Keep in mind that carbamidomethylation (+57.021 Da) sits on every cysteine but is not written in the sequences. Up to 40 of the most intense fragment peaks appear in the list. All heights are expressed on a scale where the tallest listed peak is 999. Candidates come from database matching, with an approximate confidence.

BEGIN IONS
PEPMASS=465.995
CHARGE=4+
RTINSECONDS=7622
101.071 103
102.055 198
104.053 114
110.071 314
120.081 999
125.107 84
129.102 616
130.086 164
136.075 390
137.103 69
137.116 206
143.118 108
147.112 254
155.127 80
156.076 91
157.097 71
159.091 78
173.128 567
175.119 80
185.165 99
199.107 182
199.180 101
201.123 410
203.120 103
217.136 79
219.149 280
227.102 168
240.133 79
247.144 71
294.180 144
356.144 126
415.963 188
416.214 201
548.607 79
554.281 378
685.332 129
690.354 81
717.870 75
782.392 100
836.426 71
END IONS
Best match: LSPEEVQKNYEHLFK - 0.90
Elemental formula: C85H129N21O26
Monoisotopic mass: 1859.9418 Da
Intensity explained: 73%
Bond coverage: 6 of 14
Organism: Homo sapiens
Fragment matches:
* 120.081 = Imm-F
* 129.102 = y1-H2O
* 173.128 = a2
* 201.123 = b2
* 136.075 = Imm-Y
* 554.281 = y13³⁺
* 110.071 = Imm-H
* 147.112 = y1
* 416.214 = y13⁴⁺ M+1
* 102.055 = Imm-E
* 415.963 = y13⁴⁺
* 199.107 = internal PE-CO
* 227.102 = internal PE
* 130.086 = y1-NH3
* 294.180 = y2
* 356.144 = internal PEE
* 101.071 = Imm-Q
* 782.392 = y12²⁺
* 717.870 = y11²⁺
* 836.426 = y6

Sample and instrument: Taxonomy: Homo sapiens. FFPE tissue protein extraction, Super-SILAC heavy reference spike-in, FASP digestion, strong anion exchange (SAX) fractionation into six fractions, LC-MS/MS on Q Exactive. Protease for the digest: trypsin. Dissociation method: HCD.